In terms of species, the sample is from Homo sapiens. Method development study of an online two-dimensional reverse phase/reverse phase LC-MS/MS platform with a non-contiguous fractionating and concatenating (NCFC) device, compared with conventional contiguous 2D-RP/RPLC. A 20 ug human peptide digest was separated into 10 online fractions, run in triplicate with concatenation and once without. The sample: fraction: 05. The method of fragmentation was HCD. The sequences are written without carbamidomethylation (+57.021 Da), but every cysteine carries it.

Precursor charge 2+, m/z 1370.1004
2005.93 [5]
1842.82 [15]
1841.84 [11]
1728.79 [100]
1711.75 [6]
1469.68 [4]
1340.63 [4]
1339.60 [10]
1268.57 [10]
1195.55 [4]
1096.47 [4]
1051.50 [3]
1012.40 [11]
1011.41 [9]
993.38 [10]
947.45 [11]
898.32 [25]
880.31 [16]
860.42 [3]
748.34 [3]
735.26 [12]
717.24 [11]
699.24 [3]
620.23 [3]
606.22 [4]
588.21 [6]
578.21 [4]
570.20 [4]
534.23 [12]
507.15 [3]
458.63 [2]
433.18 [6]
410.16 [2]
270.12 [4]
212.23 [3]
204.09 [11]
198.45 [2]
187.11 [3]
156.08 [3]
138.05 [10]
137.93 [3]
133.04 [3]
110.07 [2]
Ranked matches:
- DGSCSVEYIPYEAGTYSLNVTYGGH 99%
Modified residues: only the fixed ones | Calculated monoisotopic mass: 2738.1806 Da | Protein: Filamin-A (FLNA, P21333) | Taxon: Homo sapiens | Precursor neutral mass: 2738.186 Da | Order not shown by the fragments: D1-S5, P10-E12, G14-Y16, L18-V20
Assignments: 156.08 y(1)+ | 270.12 y(3)+ | 433.18 y(4)+ | 534.23 y(5)+ | 860.42 y(8)+ | 947.45 y(9)+ | 1268.57 y(12)+ | 1339.60 y(13)+ | 1728.79 y(16)+ | 1841.84 y(17)+ | 507.15 b(5)+ | 606.22 b(6)+ | 735.26 b(7)+ | 898.32 b(8)+ | 1011.41 b(9)+ | 1711.75 y(16)-NH3+ | 588.21 b(6)-H2O+ | 717.24 b(7)-H2O+ | 880.31 b(8)-H2O+ | 993.38 b(9)-H2O+ | 187.11 int SV | 110.07 imm. H | 133.04 imm. C(cam)